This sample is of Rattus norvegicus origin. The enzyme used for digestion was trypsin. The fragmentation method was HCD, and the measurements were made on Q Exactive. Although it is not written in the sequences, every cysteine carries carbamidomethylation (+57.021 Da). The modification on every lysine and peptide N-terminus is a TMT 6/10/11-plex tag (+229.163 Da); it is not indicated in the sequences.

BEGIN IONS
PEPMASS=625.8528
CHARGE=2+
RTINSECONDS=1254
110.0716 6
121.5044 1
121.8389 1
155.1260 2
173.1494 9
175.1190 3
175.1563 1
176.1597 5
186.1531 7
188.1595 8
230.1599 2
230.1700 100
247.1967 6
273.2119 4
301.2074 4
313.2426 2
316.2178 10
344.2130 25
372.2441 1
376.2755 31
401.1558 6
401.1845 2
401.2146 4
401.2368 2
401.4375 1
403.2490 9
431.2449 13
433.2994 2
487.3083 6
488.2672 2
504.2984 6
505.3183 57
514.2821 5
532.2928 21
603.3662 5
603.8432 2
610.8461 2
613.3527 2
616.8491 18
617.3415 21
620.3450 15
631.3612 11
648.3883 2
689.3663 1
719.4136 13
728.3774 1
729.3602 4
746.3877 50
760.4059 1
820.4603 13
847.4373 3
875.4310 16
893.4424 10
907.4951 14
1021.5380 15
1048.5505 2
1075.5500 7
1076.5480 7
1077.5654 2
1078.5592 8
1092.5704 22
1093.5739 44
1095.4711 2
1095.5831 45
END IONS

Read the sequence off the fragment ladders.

The precursor has m/z 625.8528 and charge 2+, which gives a neutral mass of 1249.691 Da.

y ions: C-terminus first, starting mass water plus a proton (19.018):
y1 376.2755: +357.2577 = K(+229.16)
y2 505.3183: +129.0428 = E
y3 620.3450: +115.0267 = D
y4 719.4136: +99.0686 = V
y5 820.4603: +101.0467 = T
y6 907.4951: +87.0348 = S
The last y ion falls 343.20 short of MH+, which corresponds to N with the terminal +229.16

b series, N-terminal end first, starting from the mass of a proton (1.007):
b1 344.2130: +343.2057 = N with the terminal +229.16
b2 431.2449: +87.0319 = S
b3 532.2928: +101.0479 = T
b4 631.3612: +99.0684 = V
b5 746.3877: +115.0265 = D
b6 875.4310: +129.0433 = E
Going from the last b ion to the whole peptide (MH+ minus water): 357.26 = K(+229.16)

Match: NSTVDEK, calculated mass 1249.692 Da.

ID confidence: very high, 99%
Ion assignments: {"376.2755": "y1+", "505.3183": "y2+", "620.3450": "y3+", "719.4136": "y4+", "820.4603": "y5+", "907.4951": "y6+", "344.2130": "b1+", "431.2449": "b2+", "532.2928": "b3+", "631.3612": "b4+", "746.3877": "b5+", "875.4310": "b6+", "487.3083": "y2-H2O+", "514.2821": "b3-H2O+", "613.3527": "b4-H2O+", "728.3774": "b5-H2O+", "729.3602": "b5-NH3+", "316.2178": "a1+", "403.2490": "a2+", "504.2984": "a3+", "603.3662": "a4+", "847.4373": "a6+", "616.8491": "precursor-H2O++", "617.3415": "precursor-NH3++", "230.1700": "intact tag"}